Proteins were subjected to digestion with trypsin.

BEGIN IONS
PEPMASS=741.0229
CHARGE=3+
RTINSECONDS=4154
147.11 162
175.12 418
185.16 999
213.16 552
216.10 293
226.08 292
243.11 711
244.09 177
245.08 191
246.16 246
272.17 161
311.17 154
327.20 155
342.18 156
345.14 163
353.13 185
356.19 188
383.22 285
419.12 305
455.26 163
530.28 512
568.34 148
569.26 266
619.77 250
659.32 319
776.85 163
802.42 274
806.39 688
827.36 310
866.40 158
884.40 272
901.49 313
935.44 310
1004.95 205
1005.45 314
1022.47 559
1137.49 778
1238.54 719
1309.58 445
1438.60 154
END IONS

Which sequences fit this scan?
{"IVNQLTNEATN(deam)SEFEFHAR": "99%"}

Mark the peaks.
y1: 175.12
a2: 185.16
b2: 213.16
int. TN: 216.10
int. NE-H2O: 226.08
int. NQ: 243.11
int. NE: 244.09
y2: 246.16
b3: 327.20
int. VNQ: 342.18
int. TNE: 345.14
int. NQL: 356.19
y3: 383.22
b4: 455.26
y4: 530.28
b5: 568.34
y9++: 569.26
y10++: 619.77
y5: 659.32
y6: 806.39
y14++: 827.36
y7: 935.44
y17++: 1004.95
y8-NH3: 1005.45
y8: 1022.47
y9: 1137.49
y10: 1238.54
y11: 1309.58
y12: 1438.60